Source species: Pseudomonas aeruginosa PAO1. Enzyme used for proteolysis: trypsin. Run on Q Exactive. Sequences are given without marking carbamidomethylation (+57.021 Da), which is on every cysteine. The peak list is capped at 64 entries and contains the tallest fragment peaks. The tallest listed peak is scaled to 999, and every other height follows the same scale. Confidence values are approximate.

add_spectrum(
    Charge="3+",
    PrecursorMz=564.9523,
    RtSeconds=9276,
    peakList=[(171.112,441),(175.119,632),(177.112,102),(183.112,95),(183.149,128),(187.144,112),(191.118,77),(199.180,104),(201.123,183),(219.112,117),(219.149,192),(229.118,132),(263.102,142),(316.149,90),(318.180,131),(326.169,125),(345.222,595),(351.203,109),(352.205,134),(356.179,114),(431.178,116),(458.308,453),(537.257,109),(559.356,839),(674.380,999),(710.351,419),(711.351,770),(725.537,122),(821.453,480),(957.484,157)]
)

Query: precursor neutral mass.
Evaluating 3 × (m/z − 1.00728) gives 1691.835 Da.

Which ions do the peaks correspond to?
171.11 internal AV, 175.12 y1, 191.12 internal AF-CO, 201.12 a2, 219.11 internal AF, 229.12 b2, 263.10 internal FD, 316.15 b3, 345.22 y3, 431.18 b4, 458.31 y4, 559.36 y5, 674.38 y6, 821.45 y7

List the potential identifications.
LDSDLEGAAFDTLAVR 99%

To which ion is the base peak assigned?
The signal at m/z 674.380 corresponds to y6, namely the last 6 residues (DTLAVR), charge 1+.

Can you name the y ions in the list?
y1, y3, y4, y5, y6 and y7.

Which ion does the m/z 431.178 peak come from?
m/z 431.178 is due to b4, that is, the first 4 residues (LDSD), charge 1+.

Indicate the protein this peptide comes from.
O-succinylhomoserine sulfhydrylase (metZ, P55218), residues 10 to 25.